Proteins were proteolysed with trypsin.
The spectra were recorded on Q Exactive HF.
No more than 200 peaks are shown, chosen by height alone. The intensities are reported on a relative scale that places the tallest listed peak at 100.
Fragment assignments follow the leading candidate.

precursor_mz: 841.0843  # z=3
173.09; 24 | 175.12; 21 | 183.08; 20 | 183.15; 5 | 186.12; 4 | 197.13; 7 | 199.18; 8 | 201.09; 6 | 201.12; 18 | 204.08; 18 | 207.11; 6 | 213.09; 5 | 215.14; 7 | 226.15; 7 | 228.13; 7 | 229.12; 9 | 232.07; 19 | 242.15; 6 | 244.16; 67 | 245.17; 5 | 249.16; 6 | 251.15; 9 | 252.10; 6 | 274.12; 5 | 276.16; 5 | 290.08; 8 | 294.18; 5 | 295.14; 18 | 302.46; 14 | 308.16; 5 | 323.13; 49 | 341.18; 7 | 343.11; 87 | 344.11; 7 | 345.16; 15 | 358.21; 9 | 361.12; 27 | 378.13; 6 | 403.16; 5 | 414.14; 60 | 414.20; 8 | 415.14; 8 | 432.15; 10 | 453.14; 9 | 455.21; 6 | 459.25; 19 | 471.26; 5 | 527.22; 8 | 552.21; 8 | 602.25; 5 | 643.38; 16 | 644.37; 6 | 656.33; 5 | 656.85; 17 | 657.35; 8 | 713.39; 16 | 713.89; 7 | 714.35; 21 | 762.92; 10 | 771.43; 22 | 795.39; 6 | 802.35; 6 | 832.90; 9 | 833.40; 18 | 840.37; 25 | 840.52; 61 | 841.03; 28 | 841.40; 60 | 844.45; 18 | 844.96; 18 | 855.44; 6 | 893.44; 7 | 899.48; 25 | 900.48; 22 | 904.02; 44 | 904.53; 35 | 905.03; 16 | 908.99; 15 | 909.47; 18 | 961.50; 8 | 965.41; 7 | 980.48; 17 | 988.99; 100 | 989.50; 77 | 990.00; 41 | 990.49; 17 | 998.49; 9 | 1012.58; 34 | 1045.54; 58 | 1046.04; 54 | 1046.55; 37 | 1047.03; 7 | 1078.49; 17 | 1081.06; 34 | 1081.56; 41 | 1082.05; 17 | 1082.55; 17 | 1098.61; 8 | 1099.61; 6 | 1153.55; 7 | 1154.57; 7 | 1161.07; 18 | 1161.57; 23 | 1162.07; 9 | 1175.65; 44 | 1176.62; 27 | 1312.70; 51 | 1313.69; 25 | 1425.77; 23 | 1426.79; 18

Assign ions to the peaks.
a2 = 173.09, b2-H2O = 183.08, int IT-H2O = 197.13, b2 = 201.09, int AC(cam)-CO = 204.08, int IT = 215.14, y2-H2O = 226.15, int AC(cam) = 232.07, int LQ = 242.15, y2 = 244.16, y2 M+1 = 245.17, int LH = 251.15, int LC(cam) = 274.12, int C(cam)E = 290.08, y3-NH3 = 341.18, b3-H2O = 343.11, b3-H2O M+1 = 344.11, int C(cam)AL = 345.16, y3 = 358.21, b3 = 361.12, b4-H2O = 414.14, b4-H2O M+1 = 415.14, b4 = 432.15, int C(cam)EY = 453.14, y4 = 459.25, b5-H2O = 527.22, int C(cam)EYV = 552.21, y6 = 643.38, y11++ = 656.85, y11++ M+1 = 657.35, y12++ = 713.39, y12++ M+1 = 713.89, y13++ = 762.92, y7 = 771.43, y14++ = 844.45, y14++ M+1 = 844.96, y8 = 899.48, y8 M+1 = 900.48, y15++ = 908.99, y16-NH3++ = 980.48, y16++ = 988.99, y16++ M+1 = 989.50, y16++ M+2 = 990.00, y16++ M+3 = 990.49, y9 = 1012.58, y17++ = 1045.54, y17++ M+1 = 1046.04, y17++ M+2 = 1046.55, y18++ = 1081.06, y18++ M+1 = 1081.56, y19++ = 1161.07, y19++ M+1 = 1161.57, y19++ M+2 = 1162.07, y10 = 1175.65, y11 = 1312.70, y12 = 1425.77, y12 M+1 = 1426.79

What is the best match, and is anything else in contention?
EAC(cam)ALC(cam)EYVLHYLQQAITNPK
Estimated confidence: 0.90
Next best: none in contention

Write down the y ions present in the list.
y2, y3, y4, y6, y7, y8, y9, y10, y11, y12, y13, y14, y15, y16, y17, y18 and y19.

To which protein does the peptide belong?
Uncharacterized protein (100119722, A0A7M7G8H0), residues 633 to 653.

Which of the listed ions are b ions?
b2, b3 and b4.

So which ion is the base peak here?
The ion observed at m/z 988.99 is y16++. It represents the last 16 residues (CEYVLHYLQQAITNPK), charge 2+.